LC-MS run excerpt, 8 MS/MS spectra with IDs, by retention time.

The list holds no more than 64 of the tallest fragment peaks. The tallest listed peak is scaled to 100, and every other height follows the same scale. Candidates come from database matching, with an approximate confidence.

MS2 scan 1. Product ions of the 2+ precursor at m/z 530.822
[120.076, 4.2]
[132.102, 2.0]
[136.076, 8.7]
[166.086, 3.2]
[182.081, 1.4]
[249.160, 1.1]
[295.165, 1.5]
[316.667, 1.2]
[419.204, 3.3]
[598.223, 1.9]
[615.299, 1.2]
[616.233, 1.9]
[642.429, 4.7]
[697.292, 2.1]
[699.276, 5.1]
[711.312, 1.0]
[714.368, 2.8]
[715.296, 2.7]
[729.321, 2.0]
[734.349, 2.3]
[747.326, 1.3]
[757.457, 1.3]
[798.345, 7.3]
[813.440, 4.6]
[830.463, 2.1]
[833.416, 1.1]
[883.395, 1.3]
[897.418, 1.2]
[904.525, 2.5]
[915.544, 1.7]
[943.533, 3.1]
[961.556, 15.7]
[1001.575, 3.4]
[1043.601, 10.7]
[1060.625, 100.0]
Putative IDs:
1) RFDGRVVLV [0.90]
Calculated monoisotopic mass: 1059.6189 Da | Measured neutral mass: 1059.629 Da | Residues the ladder does not order: G4-R5, L8-V9
Fragment ions: 316.667 [b5(2+)], 419.204 [b3], 615.299 [b5-NH3], 642.429 [y6], 714.368 [b6-NH3], 757.457 [y7], 813.440 [b7-NH3], 830.463 [b7], 904.525 [y8], 1060.625 [parent]

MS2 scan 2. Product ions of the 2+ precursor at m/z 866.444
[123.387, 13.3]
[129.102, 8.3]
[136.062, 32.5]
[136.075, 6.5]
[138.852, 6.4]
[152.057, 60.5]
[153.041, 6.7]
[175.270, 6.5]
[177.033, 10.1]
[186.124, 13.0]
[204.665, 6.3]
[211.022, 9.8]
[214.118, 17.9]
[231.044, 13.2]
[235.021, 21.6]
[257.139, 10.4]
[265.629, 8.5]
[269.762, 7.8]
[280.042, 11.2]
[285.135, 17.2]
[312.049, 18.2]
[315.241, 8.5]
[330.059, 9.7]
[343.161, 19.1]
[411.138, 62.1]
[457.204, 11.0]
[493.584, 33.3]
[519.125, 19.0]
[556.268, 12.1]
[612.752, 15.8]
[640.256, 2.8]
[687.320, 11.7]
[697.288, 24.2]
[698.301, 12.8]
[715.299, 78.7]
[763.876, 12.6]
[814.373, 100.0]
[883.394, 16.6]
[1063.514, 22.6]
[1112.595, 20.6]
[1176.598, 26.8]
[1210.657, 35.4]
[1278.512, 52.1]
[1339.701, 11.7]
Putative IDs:
1) NVNEVISNRAIEM[+15.9949]LGG [0.90]
Calculated monoisotopic mass: 1730.8621 Da | Measured neutral mass: 1730.873 Da | Residues the ladder does not order: N1-V2, N3-E4, S7-I11, M13-G16
Fragment ions: 186.124 [a2], 214.118 [b2], 457.204 [b4], 556.268 [b5], 1063.514 [y10], 1176.598 [y11], 1210.657 [b11], 1339.701 [b12]

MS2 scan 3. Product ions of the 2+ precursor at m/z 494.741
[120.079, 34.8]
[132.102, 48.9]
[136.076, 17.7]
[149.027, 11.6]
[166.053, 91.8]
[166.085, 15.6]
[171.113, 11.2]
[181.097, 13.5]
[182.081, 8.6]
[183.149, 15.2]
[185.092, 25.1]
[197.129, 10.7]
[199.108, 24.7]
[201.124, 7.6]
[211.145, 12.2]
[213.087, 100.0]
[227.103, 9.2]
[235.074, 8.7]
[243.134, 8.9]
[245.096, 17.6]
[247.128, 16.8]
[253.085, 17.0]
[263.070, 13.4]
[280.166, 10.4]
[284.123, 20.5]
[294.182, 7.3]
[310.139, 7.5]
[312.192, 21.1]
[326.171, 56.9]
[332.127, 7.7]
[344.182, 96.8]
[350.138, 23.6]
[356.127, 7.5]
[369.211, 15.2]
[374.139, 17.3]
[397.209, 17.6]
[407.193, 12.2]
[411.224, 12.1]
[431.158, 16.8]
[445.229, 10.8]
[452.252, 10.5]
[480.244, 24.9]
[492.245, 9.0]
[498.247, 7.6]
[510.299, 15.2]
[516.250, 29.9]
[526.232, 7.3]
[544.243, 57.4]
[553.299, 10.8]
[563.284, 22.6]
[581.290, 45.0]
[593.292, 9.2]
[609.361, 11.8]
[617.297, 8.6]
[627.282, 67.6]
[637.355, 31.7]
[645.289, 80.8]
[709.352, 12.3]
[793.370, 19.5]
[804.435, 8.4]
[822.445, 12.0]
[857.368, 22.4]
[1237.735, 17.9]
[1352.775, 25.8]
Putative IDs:
1) M[+15.9949]PEGLTPDL [0.99]
Calculated monoisotopic mass: 987.4583 Da | Measured neutral mass: 987.467 Da | Residues the ladder does not order: M1-P2
Fragment ions: 132.102 [y1], 181.097 [b2-CH4SO], 245.096 [b2], 247.128 [y2], 284.123 [internal PEG], 294.182 [internal LTP-H2O], 310.139 [b3-CH4SO], 312.192 [internal LTP], 326.171 [y3-H2O], 344.182 [y3], 356.127 [b3-H2O], 369.211 [internal GLTP], 374.139 [b3], 397.209 [internal PEGL], 431.158 [b4], 445.229 [y4], 480.244 [b5-CH4SO], 516.250 [a5], 526.232 [b5-H2O], 544.243 [b5], 581.290 [b6-CH4SO], 617.297 [a6], 627.282 [b6-H2O], 645.289 [b6], 793.370 [b8-CH4SO], 857.368 [b8]

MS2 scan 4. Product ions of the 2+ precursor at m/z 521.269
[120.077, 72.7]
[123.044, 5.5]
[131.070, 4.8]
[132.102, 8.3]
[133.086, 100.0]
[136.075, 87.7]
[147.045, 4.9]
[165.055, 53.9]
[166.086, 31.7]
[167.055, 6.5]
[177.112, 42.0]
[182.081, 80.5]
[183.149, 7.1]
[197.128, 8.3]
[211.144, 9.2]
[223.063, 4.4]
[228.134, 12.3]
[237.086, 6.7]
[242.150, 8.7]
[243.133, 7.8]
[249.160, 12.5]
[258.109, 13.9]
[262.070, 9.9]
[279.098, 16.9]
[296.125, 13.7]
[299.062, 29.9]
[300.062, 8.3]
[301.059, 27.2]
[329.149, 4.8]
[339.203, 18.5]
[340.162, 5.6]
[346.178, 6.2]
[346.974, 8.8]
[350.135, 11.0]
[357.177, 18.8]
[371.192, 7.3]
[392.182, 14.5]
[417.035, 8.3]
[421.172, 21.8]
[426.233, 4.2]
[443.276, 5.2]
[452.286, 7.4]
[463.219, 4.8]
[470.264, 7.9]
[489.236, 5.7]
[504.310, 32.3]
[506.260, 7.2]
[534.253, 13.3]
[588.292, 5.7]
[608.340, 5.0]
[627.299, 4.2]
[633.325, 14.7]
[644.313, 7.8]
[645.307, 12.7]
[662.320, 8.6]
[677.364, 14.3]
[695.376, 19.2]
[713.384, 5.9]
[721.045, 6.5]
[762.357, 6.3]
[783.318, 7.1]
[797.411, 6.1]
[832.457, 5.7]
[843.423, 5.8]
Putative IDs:
1) IYDAAVLNY [0.99]
Calculated monoisotopic mass: 1040.5179 Da | Measured neutral mass: 1040.523 Da | Residues the ladder does not order: I1-D3
Fragment ions: 136.075 [Y immonium], 182.081 [y1], 242.150 [internal AAV], 249.160 [a2], 258.109 [internal DAA], 279.098 [y2-NH3], 296.125 [y2], 350.135 [internal YDA], 357.177 [internal DAAV], 392.182 [b3], 421.172 [internal YDAA], 463.219 [b4], 506.260 [a5], 534.253 [b5], 633.325 [b6], 843.423 [b8-NH3]

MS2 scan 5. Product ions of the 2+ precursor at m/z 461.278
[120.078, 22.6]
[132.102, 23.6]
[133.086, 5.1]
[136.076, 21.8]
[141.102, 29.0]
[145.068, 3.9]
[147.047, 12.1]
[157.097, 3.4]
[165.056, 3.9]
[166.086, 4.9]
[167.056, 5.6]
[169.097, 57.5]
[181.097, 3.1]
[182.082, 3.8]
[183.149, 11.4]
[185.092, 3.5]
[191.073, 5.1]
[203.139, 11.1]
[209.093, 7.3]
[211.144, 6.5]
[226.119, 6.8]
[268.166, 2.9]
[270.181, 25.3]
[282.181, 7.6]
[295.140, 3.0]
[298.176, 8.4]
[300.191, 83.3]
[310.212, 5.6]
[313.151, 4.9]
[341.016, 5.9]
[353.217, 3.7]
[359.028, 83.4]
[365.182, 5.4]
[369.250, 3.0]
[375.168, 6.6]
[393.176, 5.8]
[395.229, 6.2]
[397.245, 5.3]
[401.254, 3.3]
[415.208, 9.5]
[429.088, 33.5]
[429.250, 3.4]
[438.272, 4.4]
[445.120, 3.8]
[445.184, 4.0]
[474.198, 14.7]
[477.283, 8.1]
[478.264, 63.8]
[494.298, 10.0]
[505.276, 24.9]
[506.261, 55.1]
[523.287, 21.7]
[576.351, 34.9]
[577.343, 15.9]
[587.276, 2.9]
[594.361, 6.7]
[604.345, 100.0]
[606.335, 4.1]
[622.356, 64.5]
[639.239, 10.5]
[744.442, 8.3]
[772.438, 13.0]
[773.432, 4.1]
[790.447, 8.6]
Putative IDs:
1) QPSPIVPAL [0.99]
Calculated monoisotopic mass: 920.5331 Da | Measured neutral mass: 920.541 Da | Residues the ladder does not order: Q1-P2, P4-I5
Fragment ions: 132.102 [y1], 141.102 [internal PA-CO], 157.097 [internal PS-CO], 169.097 [internal PA], 183.149 [internal PI-CO], 185.092 [internal PS], 203.139 [y2], 209.093 [b2-NH3], 211.144 [internal PI], 226.119 [b2], 268.166 [internal VPA], 282.181 [y3-H2O], 295.140 [b3-H2O], 298.176 [internal SPI], 300.191 [y3], 310.212 [internal PIV], 313.151 [b3], 393.176 [b4-NH3], 395.229 [internal PSPI], 397.245 [internal SPIV], 494.298 [internal PSPIV], 505.276 [b5-H2O], 506.261 [b5-NH3], 523.287 [b5], 594.361 [a6], 604.345 [b6-H2O], 622.356 [b6], 772.438 [b8-H2O], 790.447 [b8]

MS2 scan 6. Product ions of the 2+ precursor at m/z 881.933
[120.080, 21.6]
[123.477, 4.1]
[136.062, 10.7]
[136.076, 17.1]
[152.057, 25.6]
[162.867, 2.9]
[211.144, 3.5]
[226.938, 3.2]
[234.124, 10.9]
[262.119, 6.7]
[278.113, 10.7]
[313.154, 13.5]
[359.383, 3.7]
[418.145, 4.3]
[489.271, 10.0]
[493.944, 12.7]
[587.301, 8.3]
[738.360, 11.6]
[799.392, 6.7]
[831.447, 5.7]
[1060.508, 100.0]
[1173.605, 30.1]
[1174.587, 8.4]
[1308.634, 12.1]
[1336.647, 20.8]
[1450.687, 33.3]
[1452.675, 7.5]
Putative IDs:
1) LPYRATENDIYNFF [0.99]
Calculated monoisotopic mass: 1761.8362 Da | Measured neutral mass: 1761.851 Da | Residues the ladder does not order: L1-P2, Y3-E7, N8-D9
Fragment ions: 120.080 [F immonium], 136.076 [Y immonium], 211.144 [b2], 234.124 [internal NF-CO], 262.119 [internal NF], 278.113 [internal YN], 313.154 [y2], 587.301 [b10(2+)], 799.392 [b13(2+)], 831.447 [b7], 1060.508 [b9], 1173.605 [b10], 1336.647 [b11], 1450.687 [b12]

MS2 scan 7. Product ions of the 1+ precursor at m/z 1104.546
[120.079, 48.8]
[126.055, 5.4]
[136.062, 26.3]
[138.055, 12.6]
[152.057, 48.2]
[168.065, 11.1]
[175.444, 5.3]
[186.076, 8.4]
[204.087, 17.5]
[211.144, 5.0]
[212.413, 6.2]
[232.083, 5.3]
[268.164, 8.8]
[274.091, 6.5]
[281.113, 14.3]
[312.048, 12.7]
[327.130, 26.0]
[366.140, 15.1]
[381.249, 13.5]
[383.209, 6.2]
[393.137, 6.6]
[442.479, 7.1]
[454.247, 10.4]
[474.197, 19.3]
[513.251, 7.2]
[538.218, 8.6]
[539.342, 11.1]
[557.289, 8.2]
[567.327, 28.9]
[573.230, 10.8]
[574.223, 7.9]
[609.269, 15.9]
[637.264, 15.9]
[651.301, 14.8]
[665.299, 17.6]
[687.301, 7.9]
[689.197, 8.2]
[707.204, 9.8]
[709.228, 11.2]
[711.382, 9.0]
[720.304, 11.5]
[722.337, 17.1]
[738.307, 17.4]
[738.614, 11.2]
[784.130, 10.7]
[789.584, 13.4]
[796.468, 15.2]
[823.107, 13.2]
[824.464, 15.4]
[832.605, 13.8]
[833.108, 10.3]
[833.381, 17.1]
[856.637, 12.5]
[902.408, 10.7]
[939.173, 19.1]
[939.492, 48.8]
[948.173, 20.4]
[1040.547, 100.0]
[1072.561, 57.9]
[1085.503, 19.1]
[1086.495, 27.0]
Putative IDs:
1) WPVALSGLDM[+15.9949] [0.99]
Calculated monoisotopic mass: 1103.5321 Da | Measured neutral mass: 1103.539 Da | Residues the ladder does not order: W1-V3, S6-G7
Fragment ions: 383.209 [b3], 454.247 [b4], 538.218 [y5], 567.327 [b5], 651.301 [y6], 711.382 [b7], 722.337 [y7], 796.468 [a8], 824.464 [b8], 939.492 [b9], 1040.547 [parent-CH4SO]

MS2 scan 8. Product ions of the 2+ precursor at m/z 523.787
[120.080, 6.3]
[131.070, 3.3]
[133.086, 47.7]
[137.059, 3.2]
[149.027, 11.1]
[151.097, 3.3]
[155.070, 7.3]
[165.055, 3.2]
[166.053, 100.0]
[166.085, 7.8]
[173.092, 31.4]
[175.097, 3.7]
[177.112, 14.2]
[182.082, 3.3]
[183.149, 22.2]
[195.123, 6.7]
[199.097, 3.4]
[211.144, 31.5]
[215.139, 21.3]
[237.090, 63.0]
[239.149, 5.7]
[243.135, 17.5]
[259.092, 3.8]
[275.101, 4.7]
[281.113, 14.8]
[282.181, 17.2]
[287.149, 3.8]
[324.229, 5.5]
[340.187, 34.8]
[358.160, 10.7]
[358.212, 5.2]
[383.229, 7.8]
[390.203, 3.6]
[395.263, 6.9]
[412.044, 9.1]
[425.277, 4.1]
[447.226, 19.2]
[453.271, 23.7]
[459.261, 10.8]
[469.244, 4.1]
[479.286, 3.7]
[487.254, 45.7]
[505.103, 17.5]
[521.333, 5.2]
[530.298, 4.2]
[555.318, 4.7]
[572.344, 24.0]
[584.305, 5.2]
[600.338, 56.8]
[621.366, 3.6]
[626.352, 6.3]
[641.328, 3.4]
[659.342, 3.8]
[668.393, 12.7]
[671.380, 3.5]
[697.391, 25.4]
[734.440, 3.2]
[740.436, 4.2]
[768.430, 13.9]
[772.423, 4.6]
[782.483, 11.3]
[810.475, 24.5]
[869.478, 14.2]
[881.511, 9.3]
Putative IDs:
1) LPLEFPLAM[+15.9949] [0.99]
Calculated monoisotopic mass: 1045.5518 Da | Measured neutral mass: 1045.559 Da | Residues the ladder does not order: L1-P2
Fragment ions: 120.080 [F immonium], 166.053 [y1], 173.092 [y2-CH4SO], 183.149 [a2], 211.144 [b2], 215.139 [internal LE-CO], 237.090 [y2], 243.135 [internal LE], 282.181 [internal PLA], 324.229 [b3], 340.187 [internal PLE], 358.212 [internal FPL], 383.229 [y4-CH4SO], 390.203 [internal LEF], 425.277 [a4], 447.226 [y4], 453.271 [b4], 487.254 [internal PLEF], 530.298 [y5-CH4SO], 572.344 [a5], 584.305 [internal PLEFP], 600.338 [b5], 659.342 [y6-CH4SO], 697.391 [b6], 772.423 [y7-CH4SO], 782.483 [a7], 810.475 [b7], 869.478 [y8-CH4SO], 881.511 [b8]

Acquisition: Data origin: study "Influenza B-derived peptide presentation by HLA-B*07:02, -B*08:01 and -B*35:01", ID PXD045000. Sample organism: Homo sapiens. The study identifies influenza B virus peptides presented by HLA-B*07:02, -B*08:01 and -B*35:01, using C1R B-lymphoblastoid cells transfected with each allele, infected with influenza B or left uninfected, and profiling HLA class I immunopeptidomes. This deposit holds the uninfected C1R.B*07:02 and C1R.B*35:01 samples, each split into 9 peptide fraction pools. Cryomilled cell lysis, HLA-I immunoaffinity purification with W6/32, acid elution, RP-HPLC fractionation pooled into 9 pools, iRT peptides spiked; DDA LC-MS/MS on Q Exactive Plus. Experimental condition: strain: C1R.B*35:01; material: B-lymphoblastoid cells; genotype: transfected with HLA-B*35:01; treatment: uninfected; extract: HLA class I peptides immunopurified with W6/32 antibody; fraction: pool 1. No protease digestion was performed before the peptides were measured.